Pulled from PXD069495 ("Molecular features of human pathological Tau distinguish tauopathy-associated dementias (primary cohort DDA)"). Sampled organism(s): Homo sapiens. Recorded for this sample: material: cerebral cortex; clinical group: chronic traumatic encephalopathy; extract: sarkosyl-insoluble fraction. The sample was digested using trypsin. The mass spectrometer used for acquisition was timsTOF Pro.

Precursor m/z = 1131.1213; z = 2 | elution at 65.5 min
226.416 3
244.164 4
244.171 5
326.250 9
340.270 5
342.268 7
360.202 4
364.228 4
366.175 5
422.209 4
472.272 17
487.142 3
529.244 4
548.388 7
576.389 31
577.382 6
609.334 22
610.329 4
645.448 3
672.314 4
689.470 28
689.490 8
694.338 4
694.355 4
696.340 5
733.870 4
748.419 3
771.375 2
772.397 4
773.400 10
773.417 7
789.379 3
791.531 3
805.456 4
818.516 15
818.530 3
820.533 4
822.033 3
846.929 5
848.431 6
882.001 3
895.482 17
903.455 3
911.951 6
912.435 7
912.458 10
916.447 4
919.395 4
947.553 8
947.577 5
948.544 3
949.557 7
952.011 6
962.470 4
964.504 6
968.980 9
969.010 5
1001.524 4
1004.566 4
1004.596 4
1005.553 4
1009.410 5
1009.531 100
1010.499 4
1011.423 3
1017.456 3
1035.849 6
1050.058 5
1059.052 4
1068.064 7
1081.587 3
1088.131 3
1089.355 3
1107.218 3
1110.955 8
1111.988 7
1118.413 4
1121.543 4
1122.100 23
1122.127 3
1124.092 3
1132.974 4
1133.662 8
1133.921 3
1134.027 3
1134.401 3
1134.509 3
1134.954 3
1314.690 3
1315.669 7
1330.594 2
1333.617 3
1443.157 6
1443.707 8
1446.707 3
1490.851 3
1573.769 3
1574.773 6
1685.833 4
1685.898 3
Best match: VLLLHLEEGKDLEYHLDPK (prob. 0.99)
Chemical formula: C104H165N25O31
Precursor mass error: +7.8 ppm
Share of listed intensity explained: 50%
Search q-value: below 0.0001
From protein: Unconventional myosin-Va (MYO5A, Q9Y4I1)
Protein's organism: Homo sapiens
Precursor neutral mass: 2260.228 Da
Stretches of unproven order: K10-E13, P18-K19
Fragment matches: {"y2": 244.164, "b3": 326.250, "internal HLD": 366.175, "y4": 472.272, "a5": 548.388, "b5": 576.389, "y5": 609.334, "b6": 689.470, "y6": 772.397, "b7": 818.516, "b15 2+": 895.482, "y15-NH3 2+": 903.455, "y15 2+": 911.951, "y15 2+ M+1": 912.458, "b8": 947.553, "b16 2+": 952.011, "b9": 1004.566, "b17 2+": 1009.531, "y18 2+": 1081.587, "precursor-H2O 2+": 1122.100, "y11": 1314.690, "y12": 1443.707, "y14": 1685.833}